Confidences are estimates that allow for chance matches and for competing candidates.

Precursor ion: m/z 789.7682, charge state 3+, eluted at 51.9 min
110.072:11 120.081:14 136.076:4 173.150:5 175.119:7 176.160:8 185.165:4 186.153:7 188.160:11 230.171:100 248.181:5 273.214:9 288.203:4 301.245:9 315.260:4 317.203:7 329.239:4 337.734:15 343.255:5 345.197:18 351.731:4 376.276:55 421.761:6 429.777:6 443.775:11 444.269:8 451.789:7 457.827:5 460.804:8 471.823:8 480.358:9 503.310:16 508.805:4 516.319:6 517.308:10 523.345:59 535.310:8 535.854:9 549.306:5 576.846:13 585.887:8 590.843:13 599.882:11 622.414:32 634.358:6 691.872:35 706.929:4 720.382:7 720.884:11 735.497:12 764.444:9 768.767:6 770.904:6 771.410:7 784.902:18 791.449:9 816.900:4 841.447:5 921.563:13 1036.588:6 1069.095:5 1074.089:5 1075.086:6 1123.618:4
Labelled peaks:
| m/z | ion |
|---|---|
| 120.081 | imm F |
| 230.171 | whole tag |
| 317.203 | a1+ |
| 345.197 | b1+ |
| 351.731 | b2++ |
| 376.276 | y1+ |
| 523.345 | y2+ |
| 549.306 | b5++ |
| 622.414 | y3+ |
| 735.497 | y4+ |
| 816.900 | b10++ |
| 921.563 | y6+ |
| 1036.588 | y7+ |
| 1123.618 | y8+ |
Peptide: (tmt)-DK(tmt)M(ox)TFFSDGELVFK(tmt)
Est. probability: 99%
Competing matches: n/a
Formula: C101[13C]12H174N19[15N]3O30S
Calculated monoisotopic mass: 2366.2801 Da
Intensity explained: 44%
Cleavages seen: 10 of 13
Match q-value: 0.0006
Source protein: Sarcalumenin (Srl, Q7TQ48)
Order not fixed by the main ion series: M3-F5, G9-E10

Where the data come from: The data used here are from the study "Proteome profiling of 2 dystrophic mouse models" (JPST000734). The material is from Mus musculus. Protease for the digest: trypsin. Which instrument and fragmentation? Q Exactive and HCD.